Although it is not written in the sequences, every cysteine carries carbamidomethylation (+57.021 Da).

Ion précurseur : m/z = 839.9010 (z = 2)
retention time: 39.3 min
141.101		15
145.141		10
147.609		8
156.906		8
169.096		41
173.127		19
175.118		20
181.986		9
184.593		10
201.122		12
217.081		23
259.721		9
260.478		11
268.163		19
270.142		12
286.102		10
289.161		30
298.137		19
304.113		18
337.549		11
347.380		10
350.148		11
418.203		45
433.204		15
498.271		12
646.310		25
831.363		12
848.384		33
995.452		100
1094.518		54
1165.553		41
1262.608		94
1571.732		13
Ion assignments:
  175.12 y1
  289.16 y2
  418.20 y3
  646.31 y5
  848.38 y6
  995.45 y7
  1094.52 y8
  1165.55 y9
  1262.61 y10
  201.12 b2
  831.36 y6-NH3
  298.14 b3-H2O
  173.13 a2
  141.10 internal PA-CO
  169.10 internal PA
  217.08 internal DT
  268.16 internal PAV
  270.14 internal TPA
  286.10 internal SDT-H2O
  304.11 internal SDT
  350.15 internal FW[Oxidation]
Putative peptide: LSDTPAVFW[Oxidation]LDENR (confidence 90%)
PTMs: oxidation on W9
Chemical formula: C75H111N19O25
Error: -7.4 ppm
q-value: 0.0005
Precursor neutral mass: 1677.787 Da
Residues whose order the peaks leave open: L1-S2, D3-T4, L10-D11

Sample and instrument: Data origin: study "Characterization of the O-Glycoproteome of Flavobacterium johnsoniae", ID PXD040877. This one is from Flavobacterium johnsoniae UW101. Cleavage enzyme: trypsin. The experiment used Orbitrap Fusion Lumos as its mass spectrometer.